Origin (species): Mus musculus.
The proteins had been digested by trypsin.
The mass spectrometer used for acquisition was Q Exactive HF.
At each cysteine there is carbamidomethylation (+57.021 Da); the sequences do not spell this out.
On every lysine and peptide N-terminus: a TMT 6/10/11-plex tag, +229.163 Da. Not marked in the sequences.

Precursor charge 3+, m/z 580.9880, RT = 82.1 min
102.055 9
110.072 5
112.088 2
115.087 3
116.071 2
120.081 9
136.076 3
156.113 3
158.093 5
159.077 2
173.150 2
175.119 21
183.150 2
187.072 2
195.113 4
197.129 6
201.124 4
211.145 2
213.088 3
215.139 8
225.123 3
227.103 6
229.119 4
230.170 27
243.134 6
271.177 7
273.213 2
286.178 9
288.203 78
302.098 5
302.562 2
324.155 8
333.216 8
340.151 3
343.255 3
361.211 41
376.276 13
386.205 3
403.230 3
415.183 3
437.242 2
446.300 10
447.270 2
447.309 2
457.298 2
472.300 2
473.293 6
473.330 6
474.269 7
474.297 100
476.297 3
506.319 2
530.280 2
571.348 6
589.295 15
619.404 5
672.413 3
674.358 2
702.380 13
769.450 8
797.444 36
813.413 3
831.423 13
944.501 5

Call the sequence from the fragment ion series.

The precursor's neutral mass is 1739.942 Da, given m/z 580.9880 and charge 3+.

y ladder, read from the C-terminal end, beginning with water plus a proton (19.018):
y1 175.119: +156.101 = R
y2 288.203: +113.084 = L/I
y3 403.230: +115.027 = D
y4 474.269: +71.039 = A
y5 589.295: +115.026 = D
y6 702.380: +113.085 = L/I
y7 831.423: +129.043 = E
y8 944.501: +113.078 = L/I
MH+ - last y ion: 796.45 = a stretch that the mass alone does not identify

The b ions, taken from the N-terminus, build up from a proton (1.007):
b1 361.211: +360.204 = M with the terminal +229.16
b2 474.297: +113.086 = L/I
b3 571.348: +97.051 = P
b5 797.444: +226.096 = a gap that may be E + P (this step gives no order)

That gives MLP[226.096 Da]LELDADLR; these steps do not settle the rest. Mass does not tell L from I, so L stands for either.

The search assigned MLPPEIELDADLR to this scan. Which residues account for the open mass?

- PE: calculated 226.095, observed 226.096
Total: 1739.933 Da calculated, 1739.942 Da from the precursor.

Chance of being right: 99%
Fragment matches:
175.12 → y1 +R
288.20 → y2 +L
403.23 → y3 +D
474.27 → y4 +A
589.30 → y5 +D
702.38 → y6 +L
831.42 → y7 +E
944.50 → y8 +I
361.21 → b1 +M
474.30 → b2 +L
571.35 → b3 +P
797.44 → b5 +PE
158.09 → y1-17
271.18 → y2-17
386.21 → y3-17
813.41 → y7-18
333.22 → a1
446.30 → a2
769.45 → a5
159.08 → int(DA-28)
183.15 → int(LP-28)
187.07 → int(DA)
195.11 → int(PP)
201.12 → int(LD-28)
211.15 → int(LP)
215.14 → int(EI-28)
225.12 → int(EI-18)
227.10 → int(PE)
229.12 → int(LD)
243.13 → int(EI)
302.10 → int(DAD)
324.16 → int(PPE)
415.18 → int(LDAD)
437.24 → int(LPPE)
102.06 → imm E
112.09 → imm R-17
230.17 → intact tag